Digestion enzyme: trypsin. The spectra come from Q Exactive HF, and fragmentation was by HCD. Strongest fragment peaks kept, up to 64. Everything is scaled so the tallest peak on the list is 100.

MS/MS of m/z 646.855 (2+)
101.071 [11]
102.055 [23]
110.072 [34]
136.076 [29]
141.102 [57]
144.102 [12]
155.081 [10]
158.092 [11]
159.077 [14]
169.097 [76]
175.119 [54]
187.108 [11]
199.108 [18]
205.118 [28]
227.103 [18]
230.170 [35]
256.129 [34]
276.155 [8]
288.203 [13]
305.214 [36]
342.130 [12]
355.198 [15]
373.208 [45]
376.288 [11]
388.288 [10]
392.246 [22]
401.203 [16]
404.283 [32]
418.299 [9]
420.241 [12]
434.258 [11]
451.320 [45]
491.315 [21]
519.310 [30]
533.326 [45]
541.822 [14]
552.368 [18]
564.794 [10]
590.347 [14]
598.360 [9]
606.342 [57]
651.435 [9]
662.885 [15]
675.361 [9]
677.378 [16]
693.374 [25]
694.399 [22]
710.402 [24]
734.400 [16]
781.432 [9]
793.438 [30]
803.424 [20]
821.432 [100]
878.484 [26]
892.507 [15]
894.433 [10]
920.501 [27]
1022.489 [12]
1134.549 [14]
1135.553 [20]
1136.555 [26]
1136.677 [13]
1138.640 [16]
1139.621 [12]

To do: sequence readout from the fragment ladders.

The neutral mass calculated from the precursor m/z 646.855 and charge 2+ is 1291.695 Da.

Starting from water plus a proton (19.018), the y series reads from the C-terminus:
y2 205.118: +186.100 = a gap that fits S + V (order open)
y3 276.155: +71.037 = A
y4 373.208: +97.053 = P
Mass difference, last y ion to MH+: 919.49 = residues not identified by this step

Start at 1.007 (a proton) and follow the b series from the N-terminus:
b1 392.246: +391.239 = S with the terminal +304.21
b2 491.315: +99.069 = V
b3 606.342: +115.027 = D
b4 693.374: +87.032 = S
b5 821.432: +128.058 = Q
b6 920.501: +99.069 = V

These singly charged ions give only part of the sequence: [TMTpro]-SVDSQVPA{186.100}.

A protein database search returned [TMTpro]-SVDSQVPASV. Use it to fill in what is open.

186.100 = SV (calculated 186.100)
Whole peptide: calculated 1291.694 Da, measured 1291.695.

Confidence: secure
Interpreted peaks: 205.12: y2, 276.16: y3, 373.21: y4, 392.25: b1, 491.32: b2, 606.34: b3, 693.37: b4, 821.43: b5, 920.50: b6, 187.11: y2-H2O, 355.20: y4-H2O, 675.36: b4-H2O, 803.42: b5-H2O, 793.44: a5, 892.51: a6, 256.13: internal-PAS, 101.07: imm(Q), 305.21: whole tag